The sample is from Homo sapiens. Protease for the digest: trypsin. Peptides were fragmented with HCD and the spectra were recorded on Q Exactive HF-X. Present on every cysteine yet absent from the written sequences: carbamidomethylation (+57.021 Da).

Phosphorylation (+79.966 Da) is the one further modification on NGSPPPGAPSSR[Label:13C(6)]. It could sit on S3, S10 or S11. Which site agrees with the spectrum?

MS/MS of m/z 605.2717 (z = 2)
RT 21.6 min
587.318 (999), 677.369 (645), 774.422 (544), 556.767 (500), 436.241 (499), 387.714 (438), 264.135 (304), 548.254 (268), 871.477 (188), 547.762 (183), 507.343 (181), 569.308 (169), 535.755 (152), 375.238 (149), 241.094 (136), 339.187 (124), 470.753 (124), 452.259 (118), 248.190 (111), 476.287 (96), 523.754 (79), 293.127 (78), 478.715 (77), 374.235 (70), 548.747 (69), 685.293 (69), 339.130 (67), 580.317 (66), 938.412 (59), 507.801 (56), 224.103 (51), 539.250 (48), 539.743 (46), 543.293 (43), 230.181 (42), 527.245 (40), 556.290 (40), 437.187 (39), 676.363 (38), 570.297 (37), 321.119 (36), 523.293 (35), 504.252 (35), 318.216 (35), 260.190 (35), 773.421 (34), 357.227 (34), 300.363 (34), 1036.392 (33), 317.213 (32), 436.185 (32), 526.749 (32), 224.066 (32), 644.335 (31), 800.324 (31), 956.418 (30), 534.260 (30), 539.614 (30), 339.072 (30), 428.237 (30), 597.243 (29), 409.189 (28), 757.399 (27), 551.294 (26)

Ion(s) y9(2+) at 436.241, y7 at 677.369 and y8 at 774.422: match for S3, no match for S10. The evidence from y9(2+) at 436.241, y7 at 677.369 and y8 at 774.422 fits S3 and not S11. It is on S3, making the peptide NGS[Phospho]PPPGAPSSR[Label:13C(6)].

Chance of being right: 0.99
Fragment ions: b3-H3PO4 241.09, b3 339.07, y7(2+) 339.19, y8(2+) 387.71, y9(2+) 436.24, y4 452.26, y10-H3PO4(2+) 470.75, y5 523.29, y11-H2O(2+) 539.25, y11-NH3(2+) 539.74, y11(2+) 548.25, prec-H3PO4(2+) 556.29, y6 580.32, y7 677.37, y8-NH3 757.40, y8 774.42, y9 871.48